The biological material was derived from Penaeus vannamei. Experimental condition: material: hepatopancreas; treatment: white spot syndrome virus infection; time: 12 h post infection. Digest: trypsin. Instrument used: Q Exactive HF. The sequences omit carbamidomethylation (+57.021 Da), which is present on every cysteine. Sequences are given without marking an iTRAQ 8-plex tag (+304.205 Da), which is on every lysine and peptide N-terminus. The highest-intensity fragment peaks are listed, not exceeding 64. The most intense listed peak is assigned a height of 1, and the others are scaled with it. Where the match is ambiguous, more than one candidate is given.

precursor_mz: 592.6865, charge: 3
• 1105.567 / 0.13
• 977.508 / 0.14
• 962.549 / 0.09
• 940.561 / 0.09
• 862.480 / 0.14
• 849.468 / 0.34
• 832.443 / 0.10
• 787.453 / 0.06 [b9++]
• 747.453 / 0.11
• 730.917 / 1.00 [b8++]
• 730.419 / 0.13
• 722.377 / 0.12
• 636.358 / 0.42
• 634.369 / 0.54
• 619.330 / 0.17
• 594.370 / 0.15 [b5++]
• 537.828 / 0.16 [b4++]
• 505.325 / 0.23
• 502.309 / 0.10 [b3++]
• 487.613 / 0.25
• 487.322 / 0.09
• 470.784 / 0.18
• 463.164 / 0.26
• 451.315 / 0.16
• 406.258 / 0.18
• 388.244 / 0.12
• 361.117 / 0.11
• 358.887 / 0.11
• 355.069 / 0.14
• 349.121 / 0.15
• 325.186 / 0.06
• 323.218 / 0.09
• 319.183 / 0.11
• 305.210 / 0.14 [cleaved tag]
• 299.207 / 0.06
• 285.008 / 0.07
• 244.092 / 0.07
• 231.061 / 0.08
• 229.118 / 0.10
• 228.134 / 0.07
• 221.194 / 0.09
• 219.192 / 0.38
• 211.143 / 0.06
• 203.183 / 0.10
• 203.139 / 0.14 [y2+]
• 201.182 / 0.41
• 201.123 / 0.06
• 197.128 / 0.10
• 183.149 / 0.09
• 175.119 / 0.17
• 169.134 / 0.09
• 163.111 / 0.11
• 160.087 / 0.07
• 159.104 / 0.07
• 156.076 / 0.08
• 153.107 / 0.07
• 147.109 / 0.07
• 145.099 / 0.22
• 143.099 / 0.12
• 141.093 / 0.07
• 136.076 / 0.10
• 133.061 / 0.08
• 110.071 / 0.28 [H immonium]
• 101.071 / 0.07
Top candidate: KHEAISADILA
Conf.: 98%
Mods: only the fixed ones | Error: -1.5 ppm | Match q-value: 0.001 | Precursor neutral mass: 1775.038 Da | Peptide ends: one end was not made by the enzyme